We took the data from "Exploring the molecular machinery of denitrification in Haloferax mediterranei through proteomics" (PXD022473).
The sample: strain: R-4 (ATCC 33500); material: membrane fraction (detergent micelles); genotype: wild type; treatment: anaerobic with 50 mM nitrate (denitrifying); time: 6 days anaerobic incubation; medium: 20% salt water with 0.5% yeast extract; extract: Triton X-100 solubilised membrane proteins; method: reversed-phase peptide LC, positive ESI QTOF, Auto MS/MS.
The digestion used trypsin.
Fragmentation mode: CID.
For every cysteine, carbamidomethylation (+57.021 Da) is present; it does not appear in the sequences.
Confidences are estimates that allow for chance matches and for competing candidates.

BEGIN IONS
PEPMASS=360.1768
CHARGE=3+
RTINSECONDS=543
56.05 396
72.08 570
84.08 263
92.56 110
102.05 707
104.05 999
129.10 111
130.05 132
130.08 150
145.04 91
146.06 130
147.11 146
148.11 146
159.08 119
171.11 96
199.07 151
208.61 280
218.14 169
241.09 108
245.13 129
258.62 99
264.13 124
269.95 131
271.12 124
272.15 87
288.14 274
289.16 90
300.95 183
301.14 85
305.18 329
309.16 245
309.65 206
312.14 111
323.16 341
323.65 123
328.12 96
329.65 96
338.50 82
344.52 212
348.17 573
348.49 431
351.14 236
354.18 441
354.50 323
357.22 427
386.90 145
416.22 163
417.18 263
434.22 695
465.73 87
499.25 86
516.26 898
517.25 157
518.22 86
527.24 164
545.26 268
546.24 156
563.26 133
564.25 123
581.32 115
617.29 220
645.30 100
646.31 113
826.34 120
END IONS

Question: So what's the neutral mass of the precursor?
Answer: 1077.509 Da, which is the difference m/z − 1.00728 multiplied by 3.

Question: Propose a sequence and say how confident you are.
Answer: MREVEESAK
Posterior probability: 95%
Not ruled out: none in contention

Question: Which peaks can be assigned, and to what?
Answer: {"305.18": "y3", "434.22": "y4", "563.26": "y5", "417.18": "b3", "516.26": "b4", "645.30": "b5", "323.16": "b5^2", "129.10": "y1-H2O", "416.22": "y4-H2O", "208.61": "y4-H2O^2", "545.26": "y5-H2O", "546.24": "y5-NH3", "465.73": "y8-NH3^2", "271.12": "b2-NH3", "354.18": "prec-H2O^3", "354.50": "prec-NH3^3", "159.08": "int. SA", "72.08": "imm V", "84.08": "imm K-NH3", "102.05": "imm E", "104.05": "imm M"}